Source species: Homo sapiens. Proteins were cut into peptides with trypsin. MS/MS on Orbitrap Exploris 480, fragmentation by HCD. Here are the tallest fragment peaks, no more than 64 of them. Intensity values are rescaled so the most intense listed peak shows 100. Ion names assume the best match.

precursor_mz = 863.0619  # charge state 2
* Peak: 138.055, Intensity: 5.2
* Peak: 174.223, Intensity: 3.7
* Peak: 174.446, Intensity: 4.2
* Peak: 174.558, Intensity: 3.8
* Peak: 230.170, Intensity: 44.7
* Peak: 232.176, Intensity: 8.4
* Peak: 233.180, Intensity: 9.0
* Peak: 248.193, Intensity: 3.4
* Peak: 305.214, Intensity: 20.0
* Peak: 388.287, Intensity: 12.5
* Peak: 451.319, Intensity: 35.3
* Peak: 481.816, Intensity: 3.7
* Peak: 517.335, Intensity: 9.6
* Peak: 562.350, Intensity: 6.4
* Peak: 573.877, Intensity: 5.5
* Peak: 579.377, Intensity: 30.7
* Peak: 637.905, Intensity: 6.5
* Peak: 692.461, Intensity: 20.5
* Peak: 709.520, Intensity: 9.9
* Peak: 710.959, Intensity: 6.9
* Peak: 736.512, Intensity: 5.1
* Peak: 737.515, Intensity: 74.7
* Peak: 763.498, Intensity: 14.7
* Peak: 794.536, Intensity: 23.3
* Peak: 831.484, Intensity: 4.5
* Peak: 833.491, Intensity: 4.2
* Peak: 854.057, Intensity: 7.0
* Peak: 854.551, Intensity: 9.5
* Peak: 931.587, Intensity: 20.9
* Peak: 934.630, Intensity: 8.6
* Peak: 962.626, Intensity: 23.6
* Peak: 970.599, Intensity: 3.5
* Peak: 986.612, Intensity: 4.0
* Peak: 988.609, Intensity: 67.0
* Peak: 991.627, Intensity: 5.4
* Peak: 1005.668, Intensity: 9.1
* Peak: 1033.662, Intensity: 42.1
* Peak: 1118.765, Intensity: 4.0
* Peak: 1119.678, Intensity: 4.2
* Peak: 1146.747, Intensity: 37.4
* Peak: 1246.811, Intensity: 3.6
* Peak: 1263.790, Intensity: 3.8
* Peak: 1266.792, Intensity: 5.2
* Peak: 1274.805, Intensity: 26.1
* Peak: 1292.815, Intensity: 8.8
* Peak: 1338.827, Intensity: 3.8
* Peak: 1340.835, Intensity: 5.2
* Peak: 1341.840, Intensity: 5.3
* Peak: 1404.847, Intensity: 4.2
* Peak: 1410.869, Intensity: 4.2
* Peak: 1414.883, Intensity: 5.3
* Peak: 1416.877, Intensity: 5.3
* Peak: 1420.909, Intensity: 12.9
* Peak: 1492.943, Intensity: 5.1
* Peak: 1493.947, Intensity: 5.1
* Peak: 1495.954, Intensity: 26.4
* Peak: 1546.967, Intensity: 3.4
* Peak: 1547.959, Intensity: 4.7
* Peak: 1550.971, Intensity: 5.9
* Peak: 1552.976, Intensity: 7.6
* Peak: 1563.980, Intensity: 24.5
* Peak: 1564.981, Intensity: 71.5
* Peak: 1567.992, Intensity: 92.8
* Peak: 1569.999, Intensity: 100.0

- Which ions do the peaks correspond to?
  305.214 tag ion | 451.319 y1+ | 481.816 b4++ | 517.335 b5++ | 562.350 y2-NH3+ | 573.877 b6++ | 579.377 y2+ | 637.905 b7++ | 692.461 y3+ | 709.520 a1+ | 737.515 b1+ | 763.498 y4+ | 794.536 b2+ | 854.057 prec-H2O++ | 854.551 prec-NH3++ | 931.587 y6+ | 934.630 a4+ | 962.626 b4+ | 988.609 y7+ | 1005.668 a5+ | 1033.662 b5+ | 1146.747 b6+ | 1246.811 a7+ | 1274.805 b7+

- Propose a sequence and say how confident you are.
  (+304.21)-K(+304.21)GPAAIQK(+304.21)
How sure: 99%

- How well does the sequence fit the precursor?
  Error in ppm: -2.2 (calculated m/z 863.0638).

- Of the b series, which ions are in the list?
  b1, b2, b4, b5, b6 and b7.

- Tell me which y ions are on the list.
  y1, y2, y3, y4, y6 and y7.

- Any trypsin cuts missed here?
  The number of missed sites is 1: after K1.